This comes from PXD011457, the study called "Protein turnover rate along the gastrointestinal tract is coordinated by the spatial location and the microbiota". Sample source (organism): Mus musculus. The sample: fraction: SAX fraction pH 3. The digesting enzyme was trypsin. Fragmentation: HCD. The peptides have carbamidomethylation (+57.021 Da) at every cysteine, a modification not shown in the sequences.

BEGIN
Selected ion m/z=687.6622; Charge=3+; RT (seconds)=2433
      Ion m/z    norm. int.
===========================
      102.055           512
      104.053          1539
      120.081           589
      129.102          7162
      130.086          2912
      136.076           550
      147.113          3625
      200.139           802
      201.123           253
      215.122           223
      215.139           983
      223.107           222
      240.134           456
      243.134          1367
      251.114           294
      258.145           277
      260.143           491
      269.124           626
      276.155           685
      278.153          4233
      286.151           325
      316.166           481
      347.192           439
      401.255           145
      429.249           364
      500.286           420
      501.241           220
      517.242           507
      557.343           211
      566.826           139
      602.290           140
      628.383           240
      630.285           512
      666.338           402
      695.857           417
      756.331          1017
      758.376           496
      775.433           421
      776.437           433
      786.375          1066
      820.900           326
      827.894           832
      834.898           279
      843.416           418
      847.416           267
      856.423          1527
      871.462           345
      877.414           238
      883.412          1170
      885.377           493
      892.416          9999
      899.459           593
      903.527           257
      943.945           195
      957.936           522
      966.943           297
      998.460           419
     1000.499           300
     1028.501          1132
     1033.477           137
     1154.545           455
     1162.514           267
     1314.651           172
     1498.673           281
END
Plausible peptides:
1) ERTNEGVIEFRSYSDMK	99%
Modifications: none; Chemical formula: C87H137N25O31S; Calculated mass: 2059.9633 Da; Precursor error: +0.7 ppm; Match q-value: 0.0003; From protein: Serine/arginine-rich splicing factor 6 (Srsf6, Q3TWW8); Protein positions: 144-160; Neutral mass: 2059.965 Da; Residues the ladder does not order: E1-R2, T3-N4, G6-V7, F10-R11, S12-S14
What each peak is: 102.055 [a1]; 104.053 [M immonium]; 120.081 [F immonium]; 129.102 [y1-18]; 130.086 [y1-17]; 136.076 [Y immonium]; 147.113 [y1]; 215.139 [int. IE-28]; 243.134 [int. IE]; 260.143 [y2-18]; 269.124 [b2-17]; 278.153 [y2]; 286.151 [b2]; 501.241 [b4]; 517.242 [y8(2+)]; 602.290 [a5]; 630.285 [b5]; 666.338 [b11(2+)]; 758.376 [a7]; 786.375 [b7]; 834.898 [b14(2+)]; 871.462 [a8]; 883.412 [b15-18(2+)]; 892.416 [b15(2+)]; 899.459 [b8]; 957.936 [b16(2+)]; 1028.501 [b9]; 1033.477 [y8]; 1162.514 [y9]; 1314.651 [b11-17]